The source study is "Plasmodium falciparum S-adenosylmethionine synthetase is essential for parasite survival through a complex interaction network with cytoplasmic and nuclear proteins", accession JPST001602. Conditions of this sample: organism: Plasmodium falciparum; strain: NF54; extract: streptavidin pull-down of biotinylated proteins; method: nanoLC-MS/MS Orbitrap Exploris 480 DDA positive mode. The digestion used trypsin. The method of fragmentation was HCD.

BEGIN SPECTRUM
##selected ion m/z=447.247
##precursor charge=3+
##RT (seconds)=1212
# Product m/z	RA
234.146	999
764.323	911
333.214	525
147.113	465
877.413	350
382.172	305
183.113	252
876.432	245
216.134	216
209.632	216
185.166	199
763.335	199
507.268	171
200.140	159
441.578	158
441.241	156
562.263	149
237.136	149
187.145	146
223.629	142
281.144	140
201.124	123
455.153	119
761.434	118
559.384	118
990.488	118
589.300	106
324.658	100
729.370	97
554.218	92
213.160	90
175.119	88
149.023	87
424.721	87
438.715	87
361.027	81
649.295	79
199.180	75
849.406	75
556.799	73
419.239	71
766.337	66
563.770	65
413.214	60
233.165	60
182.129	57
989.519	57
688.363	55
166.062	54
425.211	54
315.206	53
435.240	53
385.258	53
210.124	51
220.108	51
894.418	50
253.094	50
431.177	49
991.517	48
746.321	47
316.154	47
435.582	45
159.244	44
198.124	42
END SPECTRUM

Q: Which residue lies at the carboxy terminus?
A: Lysine [K].

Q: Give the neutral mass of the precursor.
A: Multiplying (m/z − 1.00728) by 3 gives a neutral mass of 1338.719 Da.

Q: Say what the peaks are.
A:
y1: 147.113
y2: 234.146
y3: 333.214
y5: 559.384
y7: 761.434
y9^2: 507.268
y10^2: 556.799
y2-H2O: 216.134
y3-H2O: 315.206
b2-H2O: 210.124
b4-H2O^2: 223.629
b5-NH3: 562.263
b5-H2O^2: 281.144
b6-NH3: 649.295
b6-H2O^2: 324.658
b7-H2O: 763.335
b7-NH3: 764.323
b7-H2O^2: 382.172
b8-H2O: 876.432
b8-NH3: 877.413
b8-H2O^2: 438.715
b9-H2O: 989.519
b9-NH3: 990.488
a2: 200.140
precursor-H2O^3: 441.241
precursor-NH3^3: 441.578
internal-IV-CO: 185.166
internal-IV: 213.160
internal-VH: 237.136
internal-HD: 253.094
internal-DSDI: 431.177
internal-HDSD: 455.153

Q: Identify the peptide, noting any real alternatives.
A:
1. QVVHDSDIIVSK 0.99

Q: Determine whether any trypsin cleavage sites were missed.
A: It has none.

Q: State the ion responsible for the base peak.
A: mz=234.146; ion=y2; description=the last 2 residues (SK), charge 1+